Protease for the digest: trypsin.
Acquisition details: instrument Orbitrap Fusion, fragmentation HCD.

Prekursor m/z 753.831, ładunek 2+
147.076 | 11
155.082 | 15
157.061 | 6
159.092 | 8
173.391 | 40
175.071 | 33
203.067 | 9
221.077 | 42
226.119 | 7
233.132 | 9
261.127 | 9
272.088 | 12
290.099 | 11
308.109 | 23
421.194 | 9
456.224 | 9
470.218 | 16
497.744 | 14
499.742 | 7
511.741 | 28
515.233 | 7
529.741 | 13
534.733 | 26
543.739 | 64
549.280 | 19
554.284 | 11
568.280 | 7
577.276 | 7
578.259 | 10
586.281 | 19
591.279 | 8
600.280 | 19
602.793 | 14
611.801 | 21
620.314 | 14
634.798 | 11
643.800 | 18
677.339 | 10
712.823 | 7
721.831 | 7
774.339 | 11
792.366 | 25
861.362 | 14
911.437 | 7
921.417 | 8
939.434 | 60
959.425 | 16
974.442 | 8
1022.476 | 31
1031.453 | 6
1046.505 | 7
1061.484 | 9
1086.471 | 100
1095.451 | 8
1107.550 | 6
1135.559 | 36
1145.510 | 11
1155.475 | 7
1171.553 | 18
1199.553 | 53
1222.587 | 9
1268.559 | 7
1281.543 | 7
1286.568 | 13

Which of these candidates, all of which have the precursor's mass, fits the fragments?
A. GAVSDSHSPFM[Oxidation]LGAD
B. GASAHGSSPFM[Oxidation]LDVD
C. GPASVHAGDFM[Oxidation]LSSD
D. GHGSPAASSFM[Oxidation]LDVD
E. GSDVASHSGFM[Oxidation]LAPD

Candidate C: GPASVHAGDFM[Oxidation]LSSD. How many b and y ions does each candidate match? 0 for A, 0 for B, 18 for C, 1 for D and 0 for E.

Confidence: 99%
Identified fragments: 1086.471 b11 | 543.739 b11(2+) | 939.434 b10 | 1199.553 b12 | 221.077 y2 | 1135.559 b12-CH4SO | 175.071 internal SS | 1022.476 b11-CH4SO | 534.733 b11-H2O(2+) | 792.366 b9 | 308.109 y3 | 600.280 b12(2+) | 549.280 b6 | 1171.553 a12 | 643.800 b13(2+) | 470.218 b10(2+) | 155.082 b2 | 620.314 b7 | 290.099 y3-H2O | 147.076 internal SS-CO | 677.339 b8 | 261.127 internal M[Oxidation]L | 233.132 internal M[Oxidation]L-CO | 1222.587 b13-CH4SO | 203.067 y2-H2O | 421.194 y4 | 591.279 b12-H2O(2+) | 921.417 b10-H2O | 1095.451 y10 | 911.437 a10 | 1281.543 y12 | 226.119 b3 | 721.831 prec-CH4SO(2+) | 157.061 internal SS-H2O